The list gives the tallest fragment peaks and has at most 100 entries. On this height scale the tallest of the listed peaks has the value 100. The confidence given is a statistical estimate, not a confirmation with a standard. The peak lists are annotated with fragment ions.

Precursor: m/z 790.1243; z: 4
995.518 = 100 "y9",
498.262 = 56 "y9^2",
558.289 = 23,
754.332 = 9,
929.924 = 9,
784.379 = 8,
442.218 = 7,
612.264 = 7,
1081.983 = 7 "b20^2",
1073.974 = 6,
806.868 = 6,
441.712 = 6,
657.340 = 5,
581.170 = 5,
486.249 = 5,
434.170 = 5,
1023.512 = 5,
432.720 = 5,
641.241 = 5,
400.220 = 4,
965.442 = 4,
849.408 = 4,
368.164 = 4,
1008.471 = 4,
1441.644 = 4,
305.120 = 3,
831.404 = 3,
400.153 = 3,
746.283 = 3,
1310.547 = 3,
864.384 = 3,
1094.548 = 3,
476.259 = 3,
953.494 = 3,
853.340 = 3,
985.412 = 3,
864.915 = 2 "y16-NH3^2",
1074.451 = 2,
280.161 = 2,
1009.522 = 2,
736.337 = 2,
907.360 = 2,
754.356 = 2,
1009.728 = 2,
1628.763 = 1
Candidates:
- NPLEMANIMAVNNTTKAM[Oxidation]DSYGITNDKGK [less likely]
- NPLEMANIM[Oxidation]AVNNTTKAMDSYGITNDKGK [less likely]
- NPLEM[Oxidation]ANIMAVNNTTKAMDSYGITNDKGK [less likely]
The fragments leave the site open.
Measured neutral mass: 3156.468 Da

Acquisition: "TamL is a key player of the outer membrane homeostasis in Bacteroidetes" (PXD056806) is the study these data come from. The origin of the sample is Flavobacterium johnsoniae. Conditions of this sample: medium: CYE medium. Digestion enzyme: trypsin. Note that the instrument was timsTOF Pro.